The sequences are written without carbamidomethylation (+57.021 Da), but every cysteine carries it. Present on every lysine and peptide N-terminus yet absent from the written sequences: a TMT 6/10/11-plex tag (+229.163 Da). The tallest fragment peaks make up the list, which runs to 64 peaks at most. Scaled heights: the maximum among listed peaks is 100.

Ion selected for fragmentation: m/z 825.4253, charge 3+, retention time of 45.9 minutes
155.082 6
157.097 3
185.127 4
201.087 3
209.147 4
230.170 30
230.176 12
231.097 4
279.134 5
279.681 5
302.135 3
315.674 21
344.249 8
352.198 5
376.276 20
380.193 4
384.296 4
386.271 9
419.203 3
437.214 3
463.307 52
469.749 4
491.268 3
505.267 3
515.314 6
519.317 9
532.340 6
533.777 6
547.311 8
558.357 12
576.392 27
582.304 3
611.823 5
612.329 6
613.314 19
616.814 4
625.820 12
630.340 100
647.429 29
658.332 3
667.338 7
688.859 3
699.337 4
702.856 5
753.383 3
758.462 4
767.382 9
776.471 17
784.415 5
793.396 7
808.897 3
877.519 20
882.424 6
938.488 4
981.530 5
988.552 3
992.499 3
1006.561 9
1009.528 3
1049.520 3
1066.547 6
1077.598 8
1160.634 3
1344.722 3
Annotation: {"155.082": "int(PG)", "185.127": "int(AL)", "201.087": "int(AE)", "230.170": "whole tag", "231.097": "int(ET)", "302.135": "int(AET)", "315.674": "b(3)^2+", "376.276": "y(1)", "380.193": "int(PGPGA)", "386.271": "b(1)", "437.214": "int(PGPGAG)", "463.307": "y(2)", "469.749": "b(7)^2+", "505.267": "b(8)^2+", "515.314": "b(2)", "533.777": "b(9)^2+", "576.392": "y(3)", "582.304": "b(10)^2+", "612.329": "b(3)-H2O", "613.314": "b(3)-NH3", "616.814": "b(11)-H2O^2+", "625.820": "b(11)^2+", "630.340": "b(3)", "647.429": "y(4)", "699.337": "b(12)^2+", "758.462": "y(5)-H2O", "767.382": "b(5)-NH3", "776.471": "y(5)", "784.415": "b(5)", "877.519": "y(6)", "938.488": "b(7)", "981.530": "a(8)", "988.552": "y(7)-H2O", "992.499": "b(8)-NH3", "1006.561": "y(7)", "1009.528": "b(8)", "1049.520": "b(9)-NH3", "1066.547": "b(9)", "1077.598": "y(8)", "1160.634": "y(9)-CH4SO", "1344.722": "y(11)-CH4SO"}
Peptide: REDPGPGAGPSM[Oxidation]AETEALSK - firm
Elemental formula: C98[13C]8H174N26[15N]2O37S; Precursor mass error: +0.7 ppm; Share of listed intensity explained: 79%; Bond coverage: 17 of 19; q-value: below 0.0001; Protein match: Isoform 3 of Protein HTATIP2 (HTATIP2, Q9BUP3-3); Position in protein: 24-43; Species: Homo sapiens; Order not shown by the fragments: P4-G5, P6-G7

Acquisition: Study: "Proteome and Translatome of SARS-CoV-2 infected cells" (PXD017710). Sample species: Homo sapiens. Sample conditions: run type: fraction series; material: cells; fraction: 2. Peptides were generated by digestion with trypsin. These are HCD spectra acquired on Q Exactive HF.